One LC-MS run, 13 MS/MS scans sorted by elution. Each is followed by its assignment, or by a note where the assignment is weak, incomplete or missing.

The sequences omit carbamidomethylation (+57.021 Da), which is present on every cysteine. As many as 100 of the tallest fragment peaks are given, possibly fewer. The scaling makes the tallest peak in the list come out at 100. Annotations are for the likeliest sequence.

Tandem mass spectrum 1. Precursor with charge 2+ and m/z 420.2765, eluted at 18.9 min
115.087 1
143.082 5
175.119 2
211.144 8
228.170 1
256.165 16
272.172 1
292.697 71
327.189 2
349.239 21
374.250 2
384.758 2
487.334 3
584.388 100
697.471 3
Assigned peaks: [(115.087, "a2"), (143.082, "b2"), (175.119, "y1"), (211.144, "internal IP"), (228.170, "a3"), (256.165, "b3"), (292.697, "y5++"), (349.239, "y6++"), (374.250, "y3"), (384.758, "y7++"), (487.334, "y4"), (584.388, "y5"), (697.471, "y6")]
Assignment: AAIPIAKR (confidence 99%)

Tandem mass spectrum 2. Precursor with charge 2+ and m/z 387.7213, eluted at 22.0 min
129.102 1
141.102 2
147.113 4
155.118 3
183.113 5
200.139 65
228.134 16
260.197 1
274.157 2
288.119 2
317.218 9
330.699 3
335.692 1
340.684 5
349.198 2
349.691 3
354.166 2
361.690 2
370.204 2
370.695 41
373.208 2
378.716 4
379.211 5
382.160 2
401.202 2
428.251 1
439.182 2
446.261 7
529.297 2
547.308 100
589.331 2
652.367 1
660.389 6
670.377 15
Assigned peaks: [(129.102, "y1-H2O"), (147.113, "y1"), (200.139, "a2"), (228.134, "b2"), (260.197, "y2"), (274.157, "y5++"), (288.119, "internal TEG"), (317.218, "y3"), (330.699, "y6++"), (378.716, "p-H2O++"), (379.211, "p-NH3++"), (401.202, "internal ITEG"), (428.251, "y4-H2O"), (446.261, "y4"), (529.297, "y5-H2O"), (547.308, "y5"), (660.389, "y6")]
Assignment: NITEGLK (confidence 99%)

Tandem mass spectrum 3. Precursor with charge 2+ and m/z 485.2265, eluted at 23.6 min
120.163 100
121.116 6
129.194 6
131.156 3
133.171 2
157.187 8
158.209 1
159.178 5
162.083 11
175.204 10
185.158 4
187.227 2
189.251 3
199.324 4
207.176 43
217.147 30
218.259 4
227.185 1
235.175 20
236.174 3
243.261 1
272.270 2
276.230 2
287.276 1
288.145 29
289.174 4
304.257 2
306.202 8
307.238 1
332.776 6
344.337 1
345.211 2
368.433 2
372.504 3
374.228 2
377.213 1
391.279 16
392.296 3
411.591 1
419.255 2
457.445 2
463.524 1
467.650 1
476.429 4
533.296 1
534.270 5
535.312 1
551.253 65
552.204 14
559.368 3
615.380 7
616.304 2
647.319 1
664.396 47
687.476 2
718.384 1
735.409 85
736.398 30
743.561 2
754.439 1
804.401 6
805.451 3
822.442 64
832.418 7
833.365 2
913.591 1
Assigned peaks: no assignments
Assignment: FSALCSER (confidence 60%); alternatively something unlisted (confidence 40%)

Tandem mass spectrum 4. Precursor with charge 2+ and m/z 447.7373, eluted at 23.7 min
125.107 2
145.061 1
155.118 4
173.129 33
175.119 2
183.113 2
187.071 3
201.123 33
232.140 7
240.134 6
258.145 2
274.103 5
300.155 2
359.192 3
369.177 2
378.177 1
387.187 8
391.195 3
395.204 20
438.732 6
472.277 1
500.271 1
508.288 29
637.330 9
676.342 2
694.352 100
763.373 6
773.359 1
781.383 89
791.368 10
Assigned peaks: [(145.061, "internal SG"), (173.129, "a2"), (175.119, "y1"), (183.113, "b2-H2O"), (187.071, "internal GE"), (201.123, "b2"), (232.140, "y2"), (240.134, "b3-H2O"), (258.145, "b3"), (274.103, "internal SGE"), (300.155, "internal GEL"), (359.192, "a4"), (369.177, "b4-H2O"), (378.177, "y3-NH3"), (387.187, "b4"), (391.195, "y7++"), (395.204, "y3"), (438.732, "p-H2O++"), (472.277, "a5"), (500.271, "b5"), (508.288, "y4"), (637.330, "y5"), (676.342, "y6-H2O"), (694.352, "y6"), (763.373, "y7-H2O"), (781.383, "y7")]
Assignment: LSGELYGR (confidence 99%)

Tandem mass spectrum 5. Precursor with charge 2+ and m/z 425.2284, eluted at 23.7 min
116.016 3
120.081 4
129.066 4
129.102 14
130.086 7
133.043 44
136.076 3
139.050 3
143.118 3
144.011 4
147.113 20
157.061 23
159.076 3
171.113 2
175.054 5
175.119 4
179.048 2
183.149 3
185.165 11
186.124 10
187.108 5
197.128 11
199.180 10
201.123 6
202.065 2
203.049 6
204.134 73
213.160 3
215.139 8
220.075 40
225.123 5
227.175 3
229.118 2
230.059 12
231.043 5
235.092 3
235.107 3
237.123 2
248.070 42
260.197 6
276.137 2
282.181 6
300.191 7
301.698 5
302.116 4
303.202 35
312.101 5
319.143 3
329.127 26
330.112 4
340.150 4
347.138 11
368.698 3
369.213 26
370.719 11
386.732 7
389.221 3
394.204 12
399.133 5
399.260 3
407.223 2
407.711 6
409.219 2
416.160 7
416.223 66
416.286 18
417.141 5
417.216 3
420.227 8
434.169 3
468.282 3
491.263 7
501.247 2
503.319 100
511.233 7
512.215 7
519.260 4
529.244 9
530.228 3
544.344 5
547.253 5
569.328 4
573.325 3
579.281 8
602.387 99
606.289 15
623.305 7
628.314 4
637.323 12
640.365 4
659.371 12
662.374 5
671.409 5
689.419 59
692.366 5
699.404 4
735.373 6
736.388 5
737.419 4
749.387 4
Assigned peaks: [(129.102, "y1-H2O"), (130.086, "y1-NH3"), (133.043, "a1"), (147.113, "y1"), (185.165, "internal LV-CO"), (186.124, "y2-H2O"), (187.108, "y2-NH3"), (201.123, "internal SL"), (204.134, "y2"), (213.160, "internal LV"), (220.075, "a2"), (230.059, "b2-H2O"), (248.070, "b2"), (282.181, "internal VSL-H2O"), (300.191, "internal VSL"), (301.698, "y6++"), (303.202, "y3"), (319.143, "a3"), (329.127, "b3-H2O"), (347.138, "b3"), (399.260, "y4-NH3"), (416.160, "b4-H2O"), (416.223, "p-H2O++"), (416.286, "y4"), (434.169, "b4"), (503.319, "y5"), (519.260, "a5"), (529.244, "b5-H2O"), (547.253, "b5"), (602.387, "y6"), (628.314, "b6-H2O"), (671.409, "y7-H2O"), (689.419, "y7")]
Assignment: CSVSLVGK (confidence 99%)

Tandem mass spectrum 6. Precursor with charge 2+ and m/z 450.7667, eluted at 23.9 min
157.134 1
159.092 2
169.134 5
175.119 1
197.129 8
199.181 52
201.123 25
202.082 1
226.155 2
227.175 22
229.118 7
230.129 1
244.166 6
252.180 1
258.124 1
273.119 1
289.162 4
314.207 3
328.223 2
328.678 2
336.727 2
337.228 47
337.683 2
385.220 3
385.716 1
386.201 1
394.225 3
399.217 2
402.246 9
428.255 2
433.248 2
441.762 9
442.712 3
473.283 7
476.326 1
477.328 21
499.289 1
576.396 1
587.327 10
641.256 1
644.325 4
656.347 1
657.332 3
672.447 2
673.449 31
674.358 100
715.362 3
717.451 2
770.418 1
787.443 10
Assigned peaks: [(175.119, "y1"), (199.181, "a2"), (201.123, "internal LS"), (202.082, "internal SN"), (227.175, "b2"), (273.119, "internal SNA"), (289.162, "y2"), (314.207, "b3"), (328.678, "y6-H2O++"), (337.683, "y6++"), (385.220, "y3-NH3"), (385.716, "y7-NH3++"), (386.201, "internal LSNA"), (394.225, "y7++"), (402.246, "y3"), (428.255, "b4"), (441.762, "p-H2O++"), (473.283, "y4"), (499.289, "b5"), (587.327, "y5"), (656.347, "y6-H2O"), (657.332, "y6-NH3"), (674.358, "y6"), (770.418, "y7-NH3"), (787.443, "y7")]
Assignment: LLSNAINR (confidence 99%)

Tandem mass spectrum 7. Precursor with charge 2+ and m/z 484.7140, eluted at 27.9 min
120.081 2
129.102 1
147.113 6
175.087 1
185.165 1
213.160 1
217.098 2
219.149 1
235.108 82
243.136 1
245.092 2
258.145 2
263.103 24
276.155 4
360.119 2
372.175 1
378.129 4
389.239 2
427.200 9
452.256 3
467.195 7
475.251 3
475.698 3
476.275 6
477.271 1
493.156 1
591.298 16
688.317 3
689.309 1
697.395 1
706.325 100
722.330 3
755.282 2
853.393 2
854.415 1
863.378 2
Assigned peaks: [(120.081, "immonium F"), (129.102, "y1-H2O"), (147.113, "y1"), (235.108, "a2"), (243.136, "internal LE"), (245.092, "b2-H2O"), (258.145, "y2-H2O"), (263.103, "b2"), (276.155, "y2"), (360.119, "b3-H2O"), (378.129, "b3"), (389.239, "y3"), (427.200, "y7++"), (476.275, "y4"), (493.156, "b4"), (591.298, "y5"), (688.317, "y6-H2O"), (706.325, "y6"), (853.393, "y7")]
Assignment: DFDDSLEK (confidence 99%)

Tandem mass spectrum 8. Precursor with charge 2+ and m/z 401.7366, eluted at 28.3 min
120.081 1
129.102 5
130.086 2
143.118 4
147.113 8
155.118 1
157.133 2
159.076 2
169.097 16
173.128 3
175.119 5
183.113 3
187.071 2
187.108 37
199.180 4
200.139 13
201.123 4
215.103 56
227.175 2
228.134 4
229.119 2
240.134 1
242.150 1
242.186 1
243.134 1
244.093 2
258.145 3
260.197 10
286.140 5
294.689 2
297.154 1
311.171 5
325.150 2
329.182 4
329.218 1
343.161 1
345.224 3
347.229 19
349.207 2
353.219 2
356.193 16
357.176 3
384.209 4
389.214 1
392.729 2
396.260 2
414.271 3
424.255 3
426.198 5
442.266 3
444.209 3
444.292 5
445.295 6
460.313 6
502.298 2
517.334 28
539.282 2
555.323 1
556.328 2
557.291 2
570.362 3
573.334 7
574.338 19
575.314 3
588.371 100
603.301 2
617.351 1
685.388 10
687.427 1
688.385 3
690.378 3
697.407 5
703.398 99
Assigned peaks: [(129.102, "y1-H2O"), (130.086, "y1-NH3"), (147.113, "y1"), (159.076, "internal DA-CO"), (173.128, "internal LS-CO"), (183.113, "internal LS-H2O"), (187.071, "internal DA"), (187.108, "a2"), (201.123, "internal LS"), (215.103, "b2"), (242.150, "internal AGL"), (242.186, "y2-H2O"), (244.093, "internal DAG"), (258.145, "a3"), (260.197, "y2"), (286.140, "b3"), (294.689, "y6++"), (325.150, "b4-H2O"), (329.182, "internal AGLS"), (329.218, "y3-H2O"), (343.161, "b4"), (347.229, "y3"), (357.176, "internal DAGL"), (392.729, "p-H2O++"), (460.313, "y4"), (517.334, "y5"), (570.362, "y6-H2O"), (588.371, "y6"), (685.388, "y7-H2O"), (703.398, "y7")]
Assignment: VDAGLSLK (confidence 99%)

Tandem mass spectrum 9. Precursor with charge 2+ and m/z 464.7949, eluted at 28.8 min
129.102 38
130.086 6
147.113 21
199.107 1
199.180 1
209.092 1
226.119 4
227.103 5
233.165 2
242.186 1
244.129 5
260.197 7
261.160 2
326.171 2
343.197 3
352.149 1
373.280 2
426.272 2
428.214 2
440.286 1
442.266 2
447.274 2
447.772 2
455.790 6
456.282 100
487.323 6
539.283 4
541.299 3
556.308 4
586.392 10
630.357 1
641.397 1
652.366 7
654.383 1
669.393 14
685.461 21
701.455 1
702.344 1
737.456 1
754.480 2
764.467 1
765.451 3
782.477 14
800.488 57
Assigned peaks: [(129.102, "y1-H2O"), (130.086, "y1-NH3"), (147.113, "y1"), (226.119, "b2-H2O"), (227.103, "b2-NH3"), (242.186, "y2-H2O"), (244.129, "b2"), (260.197, "y2"), (326.171, "b3-NH3"), (343.197, "b3"), (373.280, "y3"), (426.272, "internal VVNL"), (428.214, "internal DVVN"), (440.286, "internal VNLL"), (442.266, "b4"), (455.790, "p-H2O++"), (456.282, "p-NH3++"), (487.323, "y4"), (539.283, "b5-NH3"), (556.308, "b5"), (586.392, "y5"), (641.397, "a6"), (652.366, "b6-NH3"), (669.393, "b6"), (685.461, "y6"), (754.480, "a7"), (764.467, "b7-H2O"), (765.451, "b7-NH3"), (782.477, "b7"), (800.488, "y7")]
Assignment: KDVVNLLK (confidence 99%)

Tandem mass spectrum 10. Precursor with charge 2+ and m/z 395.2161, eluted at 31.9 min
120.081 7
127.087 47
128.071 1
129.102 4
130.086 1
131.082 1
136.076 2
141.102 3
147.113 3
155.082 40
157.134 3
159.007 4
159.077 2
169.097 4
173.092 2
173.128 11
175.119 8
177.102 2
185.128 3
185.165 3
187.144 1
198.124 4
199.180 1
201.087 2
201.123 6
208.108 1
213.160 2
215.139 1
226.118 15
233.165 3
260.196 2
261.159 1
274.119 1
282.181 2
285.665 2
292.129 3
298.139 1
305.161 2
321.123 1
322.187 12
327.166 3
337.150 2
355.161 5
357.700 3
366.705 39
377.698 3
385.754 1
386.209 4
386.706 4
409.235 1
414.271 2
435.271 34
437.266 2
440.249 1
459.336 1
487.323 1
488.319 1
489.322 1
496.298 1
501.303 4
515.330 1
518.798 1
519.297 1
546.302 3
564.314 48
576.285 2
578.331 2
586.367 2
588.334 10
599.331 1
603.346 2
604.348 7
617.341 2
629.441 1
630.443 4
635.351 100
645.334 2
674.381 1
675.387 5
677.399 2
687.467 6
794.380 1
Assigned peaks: [(120.081, "immonium F"), (127.087, "a2"), (141.102, "internal PA-CO"), (155.082, "b2"), (169.097, "internal PA"), (173.092, "internal AE-CO"), (175.119, "y1"), (198.124, "a3"), (201.087, "internal AE"), (208.108, "b3-H2O"), (226.118, "b3"), (233.165, "internal LF-CO"), (261.159, "internal LF"), (298.139, "internal PAE"), (305.161, "y2-NH3"), (322.187, "y2"), (327.166, "a4"), (337.150, "b4-H2O"), (355.161, "b4"), (357.700, "y6-H2O++"), (366.705, "y6++"), (386.209, "p-H2O++"), (386.706, "p-NH3++"), (435.271, "y3"), (546.302, "y4-H2O"), (564.314, "y4"), (617.341, "y5-H2O"), (635.351, "y5")]
Assignment: GPAELFR (confidence 99%)

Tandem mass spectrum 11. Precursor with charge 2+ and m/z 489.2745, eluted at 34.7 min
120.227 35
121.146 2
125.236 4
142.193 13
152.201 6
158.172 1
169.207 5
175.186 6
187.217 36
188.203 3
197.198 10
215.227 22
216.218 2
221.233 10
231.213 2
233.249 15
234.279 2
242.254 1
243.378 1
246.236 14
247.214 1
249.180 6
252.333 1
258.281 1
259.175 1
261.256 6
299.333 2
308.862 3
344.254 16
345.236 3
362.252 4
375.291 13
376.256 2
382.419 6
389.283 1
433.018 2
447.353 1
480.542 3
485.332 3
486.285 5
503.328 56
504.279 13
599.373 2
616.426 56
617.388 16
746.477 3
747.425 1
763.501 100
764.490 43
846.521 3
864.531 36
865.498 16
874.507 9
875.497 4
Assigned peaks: no assignments
Assignment: LTFLQEAR (confidence 60%); alternatively something unlisted (confidence 40%)

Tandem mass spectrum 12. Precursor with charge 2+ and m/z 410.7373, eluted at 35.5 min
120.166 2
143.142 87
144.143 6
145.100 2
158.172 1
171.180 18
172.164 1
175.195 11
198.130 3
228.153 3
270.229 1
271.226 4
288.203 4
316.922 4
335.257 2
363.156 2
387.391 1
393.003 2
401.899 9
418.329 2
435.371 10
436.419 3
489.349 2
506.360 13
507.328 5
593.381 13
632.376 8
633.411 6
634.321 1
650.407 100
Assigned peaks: [(288.203, "y2")]
Assignment: GLGSAFLR (confidence 60%); alternatively something unlisted (confidence 40%)

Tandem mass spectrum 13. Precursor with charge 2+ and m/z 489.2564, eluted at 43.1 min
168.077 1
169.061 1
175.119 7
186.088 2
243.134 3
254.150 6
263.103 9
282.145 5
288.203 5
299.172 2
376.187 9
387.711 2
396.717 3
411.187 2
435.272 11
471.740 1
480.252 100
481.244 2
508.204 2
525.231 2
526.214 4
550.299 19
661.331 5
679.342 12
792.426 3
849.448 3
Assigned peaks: [(168.077, "b2-H2O"), (169.061, "b2-NH3"), (175.119, "y1"), (186.088, "b2"), (243.134, "internal LE"), (263.103, "internal DF"), (282.145, "b3-NH3"), (288.203, "y2"), (299.172, "b3"), (376.187, "internal DFL"), (387.711, "y6-H2O++"), (396.717, "y6++"), (411.187, "b4-NH3"), (435.272, "y3"), (480.252, "p-H2O++"), (525.231, "b5-H2O"), (526.214, "b5-NH3"), (550.299, "y4"), (661.331, "y5-H2O"), (679.342, "y5"), (792.426, "y6"), (849.448, "y7")]
Assignment: QGLEDFLR (confidence 99%)

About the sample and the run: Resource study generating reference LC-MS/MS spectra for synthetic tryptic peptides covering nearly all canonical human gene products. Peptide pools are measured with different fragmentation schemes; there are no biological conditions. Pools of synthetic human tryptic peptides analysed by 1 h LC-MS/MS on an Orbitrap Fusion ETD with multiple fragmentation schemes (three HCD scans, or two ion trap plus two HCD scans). Sample conditions: run type: standard. Note that fragmentation was by HCD. Origin: chemical peptide synthesis.